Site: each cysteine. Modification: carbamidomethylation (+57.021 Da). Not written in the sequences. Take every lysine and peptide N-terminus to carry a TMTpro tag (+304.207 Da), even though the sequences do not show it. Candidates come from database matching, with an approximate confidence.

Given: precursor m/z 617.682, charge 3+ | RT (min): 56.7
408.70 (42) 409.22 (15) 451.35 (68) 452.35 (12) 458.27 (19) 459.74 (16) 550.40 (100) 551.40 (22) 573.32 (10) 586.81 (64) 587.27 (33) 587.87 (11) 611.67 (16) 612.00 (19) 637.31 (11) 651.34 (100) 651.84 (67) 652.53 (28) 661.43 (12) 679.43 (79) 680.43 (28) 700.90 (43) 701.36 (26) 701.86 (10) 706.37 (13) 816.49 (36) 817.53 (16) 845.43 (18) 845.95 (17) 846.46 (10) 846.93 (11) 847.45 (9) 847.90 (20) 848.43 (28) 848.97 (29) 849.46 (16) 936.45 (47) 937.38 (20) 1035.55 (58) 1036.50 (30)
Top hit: NTWTEVHEVK
Posterior probability: 0.99
Monoisotopic mass: 1850.0183 Da | Bond coverage: 6 of 9 | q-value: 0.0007 | Source protein: Amine oxidase (IL4I1, F6PJF4) | Taxon: Macaca mulatta | Order taken from the database: N1-W3, T4-E5
Fragment assignments:
651.34,b8++
550.40,y2
679.43,y3
451.35,y1
586.81,b7++
1035.55,b6
936.45,b5
700.90,b9++
816.49,y4
1036.50,b6 iso1
680.43,y3 iso1
551.40,y2 iso1
937.38,b5 iso1
612.00,precursor-H2O+++
458.27,y5++
817.53,y4 iso1
459.74,b5-H2O++
706.37,b3
661.43,y3-H2O
452.35,y1 iso1
573.32,y7++

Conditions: The sample was obtained from Macaca mulatta. Proteins were subjected to digestion with trypsin. Mass spectrometer: Orbitrap Fusion. Fragment m/z values are accurate only to about 0.5.